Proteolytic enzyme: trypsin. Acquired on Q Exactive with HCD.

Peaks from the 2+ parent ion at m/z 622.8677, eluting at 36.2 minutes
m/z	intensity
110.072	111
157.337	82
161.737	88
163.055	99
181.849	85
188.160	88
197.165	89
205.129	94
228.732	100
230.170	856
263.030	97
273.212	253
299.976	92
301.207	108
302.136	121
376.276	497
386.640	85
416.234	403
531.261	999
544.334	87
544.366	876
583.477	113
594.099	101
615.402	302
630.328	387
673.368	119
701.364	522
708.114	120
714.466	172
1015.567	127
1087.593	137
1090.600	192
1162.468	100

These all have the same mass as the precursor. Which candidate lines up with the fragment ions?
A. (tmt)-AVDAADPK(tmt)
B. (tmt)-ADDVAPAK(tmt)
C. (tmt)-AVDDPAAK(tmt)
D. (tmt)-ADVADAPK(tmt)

Answer: B
Match counts for b and y ions: 2 for A, 9 for B, 4 for C and 5 for D.

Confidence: 99%
Identified fragments: y1 376.276, y3 544.366, y4 615.402, y5 714.466, b1 301.207, b2 416.234, b3 531.261, b4 630.328, b5 701.364, a1 273.212, a5 673.368, whole tag 230.170